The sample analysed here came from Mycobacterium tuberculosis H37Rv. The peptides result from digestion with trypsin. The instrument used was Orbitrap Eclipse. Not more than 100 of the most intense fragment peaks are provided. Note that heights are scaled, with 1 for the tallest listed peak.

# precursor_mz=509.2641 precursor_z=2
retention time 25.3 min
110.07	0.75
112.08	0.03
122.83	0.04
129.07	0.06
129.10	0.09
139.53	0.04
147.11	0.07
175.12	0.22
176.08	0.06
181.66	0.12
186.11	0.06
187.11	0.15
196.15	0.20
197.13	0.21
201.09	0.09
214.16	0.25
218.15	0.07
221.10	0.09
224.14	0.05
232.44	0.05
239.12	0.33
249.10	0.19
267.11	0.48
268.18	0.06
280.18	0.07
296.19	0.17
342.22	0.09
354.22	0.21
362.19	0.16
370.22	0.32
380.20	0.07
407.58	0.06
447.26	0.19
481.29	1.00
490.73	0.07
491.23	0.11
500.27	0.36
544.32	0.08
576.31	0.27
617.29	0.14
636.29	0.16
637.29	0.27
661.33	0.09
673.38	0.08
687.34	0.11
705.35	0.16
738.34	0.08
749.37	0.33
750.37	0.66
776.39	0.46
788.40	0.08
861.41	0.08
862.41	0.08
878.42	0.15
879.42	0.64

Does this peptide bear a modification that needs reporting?
None to report.

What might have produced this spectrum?
QIAEEAGTAK
Reliability: secure, 99%

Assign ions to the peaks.
129.10 → y1-H2O
147.11 → y1
214.16 → a2
218.15 → y2
224.14 → b2-H2O
447.26 → y5
500.27 → parent-H2O++
576.31 → y6
687.34 → y7-H2O
705.35 → y7
776.39 → y8